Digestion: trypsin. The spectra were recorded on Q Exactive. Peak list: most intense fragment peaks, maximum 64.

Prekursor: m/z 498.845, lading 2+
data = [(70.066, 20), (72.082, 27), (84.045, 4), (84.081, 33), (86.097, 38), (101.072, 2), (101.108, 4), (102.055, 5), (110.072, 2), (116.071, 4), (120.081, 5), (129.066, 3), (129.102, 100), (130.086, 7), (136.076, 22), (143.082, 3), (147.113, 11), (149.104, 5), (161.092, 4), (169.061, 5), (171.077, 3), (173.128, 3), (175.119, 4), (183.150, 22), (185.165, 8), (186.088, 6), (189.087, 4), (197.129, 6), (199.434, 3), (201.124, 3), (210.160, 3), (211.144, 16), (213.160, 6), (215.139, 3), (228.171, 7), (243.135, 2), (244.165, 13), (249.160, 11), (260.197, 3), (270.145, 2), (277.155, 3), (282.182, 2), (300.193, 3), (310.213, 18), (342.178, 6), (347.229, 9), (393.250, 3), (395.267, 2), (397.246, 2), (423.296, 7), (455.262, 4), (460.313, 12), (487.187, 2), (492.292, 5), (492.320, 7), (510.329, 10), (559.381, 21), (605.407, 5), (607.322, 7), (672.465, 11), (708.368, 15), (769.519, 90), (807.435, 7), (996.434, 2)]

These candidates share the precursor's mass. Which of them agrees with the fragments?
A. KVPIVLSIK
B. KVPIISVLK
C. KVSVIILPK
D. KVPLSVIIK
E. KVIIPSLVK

Option A, KVPIVLSIK.

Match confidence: very strong
Labelled peaks: y1 at 147.11, y2 at 260.20, y3 at 347.23, y4 at 460.31, y5 at 559.38, y6 at 672.47, y7 at 769.52, b2 at 228.17, y1-H2O at 129.10, y1-NH3 at 130.09, b2-H2O at 210.16, b2-NH3 at 211.14, a1 at 101.11, int. LS-CO at 173.13, int. IV-CO at 185.17, int. VP at 197.13, int. LS at 201.12, int. IV at 213.16, int. VLS-H2O at 282.18, int. VLS at 300.19, int. VPI at 310.21, int. PIVL at 423.30, int. PIVLS at 510.33, Imm-P at 70.07, Imm-V at 72.08, Imm-K-NH3 at 84.08, Imm-L/I at 86.10
Further peaks fit a co-eluting peptide: STVTDAVFR (2+, m/z 498.26): y1 at 175.12, b2 at 189.09, y4 at 492.29, y5 at 607.32, y6 at 708.37, y7 at 807.44